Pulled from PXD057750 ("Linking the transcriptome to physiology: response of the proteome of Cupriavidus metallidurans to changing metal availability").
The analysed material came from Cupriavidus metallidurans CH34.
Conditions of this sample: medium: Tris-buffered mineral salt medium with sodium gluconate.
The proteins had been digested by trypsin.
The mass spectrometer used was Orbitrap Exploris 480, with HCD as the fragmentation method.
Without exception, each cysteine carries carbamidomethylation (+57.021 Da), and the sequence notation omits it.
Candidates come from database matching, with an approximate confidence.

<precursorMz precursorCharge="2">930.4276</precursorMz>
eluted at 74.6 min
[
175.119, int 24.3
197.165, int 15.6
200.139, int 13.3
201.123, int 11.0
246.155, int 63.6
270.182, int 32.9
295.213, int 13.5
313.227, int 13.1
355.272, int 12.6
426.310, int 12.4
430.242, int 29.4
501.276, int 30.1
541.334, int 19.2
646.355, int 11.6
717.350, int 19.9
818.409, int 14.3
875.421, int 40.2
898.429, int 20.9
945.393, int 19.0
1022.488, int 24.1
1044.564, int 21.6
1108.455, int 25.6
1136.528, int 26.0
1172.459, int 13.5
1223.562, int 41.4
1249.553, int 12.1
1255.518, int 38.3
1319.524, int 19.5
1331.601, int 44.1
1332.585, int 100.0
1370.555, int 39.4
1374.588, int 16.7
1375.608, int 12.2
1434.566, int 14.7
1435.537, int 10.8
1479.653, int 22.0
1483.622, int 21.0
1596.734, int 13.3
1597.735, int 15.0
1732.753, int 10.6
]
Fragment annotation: [(246.16, "y2"), (1370.56, "y11-64"), (1255.52, "y10-64"), (1108.46, "y9-64"), (175.12, "y1"), (898.43, "precursor-64^2"), (1319.52, "y10"), (541.33, "b5"), (945.39, "y8-64"), (1434.57, "y11"), (295.21, "b3-18"), (1172.46, "y9"), (200.14, "b2"), (313.23, "b3"), (426.31, "b4")]
What it could be:
* KALLDFYEDQM[+15.9949]EDAR, 99%
Modified residues: oxidation on M11
Calculated monoisotopic mass: 1858.8407 Da
Mass error: -0.0 ppm
Share of listed intensity explained: 37%
Protein: Isocitrate dehydrogenase [NADP] (icdA, Q1LGX5)
Protein positions: 232-246
Measured neutral mass: 1858.841 Da
Order not fixed by the main ion series: K1-A2, Y7-D13